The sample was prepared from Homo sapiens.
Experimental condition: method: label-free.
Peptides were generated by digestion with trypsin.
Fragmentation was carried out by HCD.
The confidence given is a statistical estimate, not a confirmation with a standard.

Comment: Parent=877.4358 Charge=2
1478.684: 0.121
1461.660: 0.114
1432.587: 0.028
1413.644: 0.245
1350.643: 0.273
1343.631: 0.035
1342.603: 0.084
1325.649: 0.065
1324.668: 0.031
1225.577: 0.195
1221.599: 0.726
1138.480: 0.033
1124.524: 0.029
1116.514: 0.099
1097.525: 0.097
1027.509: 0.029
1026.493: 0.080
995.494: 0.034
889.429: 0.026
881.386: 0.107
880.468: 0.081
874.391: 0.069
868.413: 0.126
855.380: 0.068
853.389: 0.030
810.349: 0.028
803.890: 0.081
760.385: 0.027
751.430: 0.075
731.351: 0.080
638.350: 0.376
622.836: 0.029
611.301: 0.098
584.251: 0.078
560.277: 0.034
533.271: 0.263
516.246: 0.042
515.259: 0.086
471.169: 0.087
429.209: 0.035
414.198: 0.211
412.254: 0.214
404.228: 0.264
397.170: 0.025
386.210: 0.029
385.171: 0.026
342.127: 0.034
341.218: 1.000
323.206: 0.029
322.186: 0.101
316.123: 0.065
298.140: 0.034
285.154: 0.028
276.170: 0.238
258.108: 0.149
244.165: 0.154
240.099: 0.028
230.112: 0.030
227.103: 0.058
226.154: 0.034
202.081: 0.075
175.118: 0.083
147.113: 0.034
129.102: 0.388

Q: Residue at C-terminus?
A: K, lysine.

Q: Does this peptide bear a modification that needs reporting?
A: The answer is no.

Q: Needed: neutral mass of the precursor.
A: First m/z − 1.00728, then × 2: 1752.857 Da.

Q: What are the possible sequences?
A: FKQEPEDELPEAPPK (99%)

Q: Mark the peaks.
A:
129.10: y1-H2O
147.11: y1
226.15: y2-H2O
227.10: internal-EP
230.11: internal-QE-CO
240.10: internal-QE-H2O
244.17: y2
258.11: internal-QE
276.17: b2
298.14: internal-PEA
323.21: y3-H2O
341.22: y3
342.13: internal-PED
404.23: b3
412.25: y4
471.17: internal-EPED
515.26: b4-H2O
516.25: b4-NH3
533.27: b4
584.25: internal-PEDEL
611.30: y11^2
638.35: y6
731.35: y13-NH3^2
751.43: y7
803.89: y14^2
874.39: b7
880.47: y8
995.49: y9
1116.51: b9
1221.60: y11
1342.60: b11
1350.64: y12
1413.64: b12
1461.66: y13-NH3
1478.68: y13

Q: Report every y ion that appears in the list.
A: y1, y2, y3, y4, y6, y7, y8, y9, y11, y12, y13 and y14.

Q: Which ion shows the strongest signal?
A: The ion y3 accounts for m/z 341.218: the last 3 residues (PPK), charge 1+.